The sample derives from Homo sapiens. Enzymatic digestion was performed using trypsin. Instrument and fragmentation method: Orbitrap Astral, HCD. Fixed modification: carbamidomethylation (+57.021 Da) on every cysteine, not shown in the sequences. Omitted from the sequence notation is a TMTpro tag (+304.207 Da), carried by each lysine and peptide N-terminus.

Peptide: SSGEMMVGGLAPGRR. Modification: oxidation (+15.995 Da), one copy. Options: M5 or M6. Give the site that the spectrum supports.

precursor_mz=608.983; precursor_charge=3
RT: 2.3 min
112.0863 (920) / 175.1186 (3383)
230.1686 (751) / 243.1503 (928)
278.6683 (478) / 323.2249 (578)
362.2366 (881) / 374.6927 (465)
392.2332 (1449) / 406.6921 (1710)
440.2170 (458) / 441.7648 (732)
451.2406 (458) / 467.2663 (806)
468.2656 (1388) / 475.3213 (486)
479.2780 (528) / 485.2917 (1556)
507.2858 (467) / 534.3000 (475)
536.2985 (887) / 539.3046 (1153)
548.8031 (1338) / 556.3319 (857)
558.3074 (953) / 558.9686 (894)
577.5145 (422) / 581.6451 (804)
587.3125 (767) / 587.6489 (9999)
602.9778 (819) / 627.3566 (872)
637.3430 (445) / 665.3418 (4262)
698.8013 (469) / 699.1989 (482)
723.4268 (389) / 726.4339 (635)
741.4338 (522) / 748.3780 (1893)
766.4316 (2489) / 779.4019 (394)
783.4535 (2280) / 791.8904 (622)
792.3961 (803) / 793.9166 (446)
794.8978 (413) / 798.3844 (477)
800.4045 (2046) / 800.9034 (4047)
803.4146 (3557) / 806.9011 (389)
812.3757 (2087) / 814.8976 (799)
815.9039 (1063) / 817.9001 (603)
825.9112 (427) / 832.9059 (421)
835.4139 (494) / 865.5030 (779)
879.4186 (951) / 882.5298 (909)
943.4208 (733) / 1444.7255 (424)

M5 carries the modification: SSGEM(+15.99)MVGGLAPGRR. Fits M5, not M6: y_10 2+ at 507.2858 and b_5 at 812.3757.

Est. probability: 99%
Assignments: 587.65 prec-CH4SO 3+, 665.34 b_4, 175.12 y_1, 766.43 y_8-NH3, 783.45 y_8, 812.38 b_5, 748.38 b_5-CH4SO, 485.29 y_4, 392.23 y_8 2+, 468.27 y_4-NH3, 539.30 y_5-NH3, 879.42 b_6-CH4SO, 243.15 y_4 2+, 112.09 R-NH3 immonium, 882.53 y_9, 536.30 b_3, 556.33 y_5, 602.98 prec-H2O 3+, 865.50 y_9-NH3, 943.42 b_6, 441.76 y_9 2+, 726.43 y_7, 479.28 b_2, 278.67 y_5 2+, 507.29 y_10 2+, 637.34 a_4, 825.91 b_14 2+